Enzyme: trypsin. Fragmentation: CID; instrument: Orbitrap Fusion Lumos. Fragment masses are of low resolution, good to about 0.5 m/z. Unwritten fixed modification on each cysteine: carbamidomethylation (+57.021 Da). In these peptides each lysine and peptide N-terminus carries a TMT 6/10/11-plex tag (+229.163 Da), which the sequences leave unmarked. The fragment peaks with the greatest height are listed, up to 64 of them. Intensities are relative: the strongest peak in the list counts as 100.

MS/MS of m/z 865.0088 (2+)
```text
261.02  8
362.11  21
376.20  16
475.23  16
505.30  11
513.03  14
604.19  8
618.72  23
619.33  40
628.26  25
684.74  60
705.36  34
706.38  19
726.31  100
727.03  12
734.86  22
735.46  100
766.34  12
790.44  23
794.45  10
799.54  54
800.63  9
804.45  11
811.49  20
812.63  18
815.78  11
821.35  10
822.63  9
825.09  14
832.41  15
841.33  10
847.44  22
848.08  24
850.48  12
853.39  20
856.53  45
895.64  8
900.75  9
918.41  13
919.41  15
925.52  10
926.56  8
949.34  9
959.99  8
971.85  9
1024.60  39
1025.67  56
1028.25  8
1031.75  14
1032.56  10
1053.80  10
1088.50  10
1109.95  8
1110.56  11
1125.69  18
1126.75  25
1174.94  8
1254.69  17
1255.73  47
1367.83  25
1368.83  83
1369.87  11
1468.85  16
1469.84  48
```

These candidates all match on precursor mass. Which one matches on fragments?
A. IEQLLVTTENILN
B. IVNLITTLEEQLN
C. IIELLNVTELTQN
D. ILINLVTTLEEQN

Option C: IIELLNVTELTQN. Matched b and y fragment ions: 2 for A, 0 for B, 15 for C and 3 for D.

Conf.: 0.99
Fragment annotation: y2+ (261.02) | y3+ (362.11) | y4+ (475.23) | y5+ (604.19) | y6+ (705.36) | y6+ M+1 (706.38) | y7+ (804.45) | b5+ (811.49) | y8+ (918.41) | b6+ (925.52) | b7+ (1024.60) | b8+ (1125.69) | b9+ (1254.69) | b10+ (1367.83) | b11+ (1468.85)